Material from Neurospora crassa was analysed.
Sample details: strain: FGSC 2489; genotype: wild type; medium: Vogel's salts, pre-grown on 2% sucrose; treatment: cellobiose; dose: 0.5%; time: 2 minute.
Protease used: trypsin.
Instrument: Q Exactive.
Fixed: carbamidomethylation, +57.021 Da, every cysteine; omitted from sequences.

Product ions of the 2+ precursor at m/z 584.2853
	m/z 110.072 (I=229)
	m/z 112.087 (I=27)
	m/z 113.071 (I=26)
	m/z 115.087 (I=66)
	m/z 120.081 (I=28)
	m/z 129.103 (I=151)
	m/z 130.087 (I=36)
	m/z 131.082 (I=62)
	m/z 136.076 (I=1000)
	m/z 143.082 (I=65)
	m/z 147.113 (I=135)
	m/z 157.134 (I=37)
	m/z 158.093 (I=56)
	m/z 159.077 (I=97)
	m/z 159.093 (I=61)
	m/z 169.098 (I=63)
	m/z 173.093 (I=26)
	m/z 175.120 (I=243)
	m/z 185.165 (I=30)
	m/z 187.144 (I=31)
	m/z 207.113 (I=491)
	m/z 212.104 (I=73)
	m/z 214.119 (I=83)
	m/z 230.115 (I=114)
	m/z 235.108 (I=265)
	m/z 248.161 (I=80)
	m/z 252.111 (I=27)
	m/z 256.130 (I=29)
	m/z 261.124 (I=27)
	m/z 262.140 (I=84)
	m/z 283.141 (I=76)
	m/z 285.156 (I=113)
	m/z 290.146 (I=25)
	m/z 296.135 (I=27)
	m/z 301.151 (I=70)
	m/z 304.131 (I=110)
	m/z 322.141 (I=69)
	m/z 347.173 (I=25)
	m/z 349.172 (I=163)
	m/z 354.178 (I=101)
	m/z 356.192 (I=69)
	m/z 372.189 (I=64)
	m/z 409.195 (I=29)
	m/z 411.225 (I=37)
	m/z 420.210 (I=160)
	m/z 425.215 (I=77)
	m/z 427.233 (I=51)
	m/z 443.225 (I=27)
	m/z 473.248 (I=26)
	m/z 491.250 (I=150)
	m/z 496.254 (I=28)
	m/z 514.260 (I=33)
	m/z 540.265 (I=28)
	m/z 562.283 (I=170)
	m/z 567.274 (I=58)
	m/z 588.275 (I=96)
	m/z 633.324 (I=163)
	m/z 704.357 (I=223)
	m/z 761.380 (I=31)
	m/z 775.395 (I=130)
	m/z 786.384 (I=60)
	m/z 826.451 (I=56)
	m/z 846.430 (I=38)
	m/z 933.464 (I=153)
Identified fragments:
147.113: y1 +K
262.140: y2 +D
349.172: y3 +S
420.210: y4 +A
491.250: y5 +A
562.283: y6 +A
633.324: y7 +A
704.357: y8 +A
775.395: y9 +A
846.430: y10 +A
933.464: y11 +S
235.108: b2 +YA
322.141: b3 +S
129.103: y1-H2O
130.087: y1-NH3
304.131: b3-H2O
588.275: b7-H2O
207.113: a2
115.087: int AA-CO
131.082: int AS-CO
143.082: int AA
159.077: int AS
212.104: int ASA-H2O
214.119: int AAA
230.115: int ASA
285.156: int AAAA
301.151: int ASAA
136.076: immonium Y
Ranking:
1) YASAAAAAAASDK	0.99
PTMs: none; Calculated monoisotopic mass: 1166.5568 Da; Precursor error: -0.6 ppm; Matched intensity: 70%; Backbone bonds with an ion: 11 of 12; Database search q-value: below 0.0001; Protein: General negative regulator of transcription subunit (NCU03855, V5IKZ2); Species: Neurospora crassa; Measured neutral mass: 1166.556 Da; Order taken from the database: Y1-A2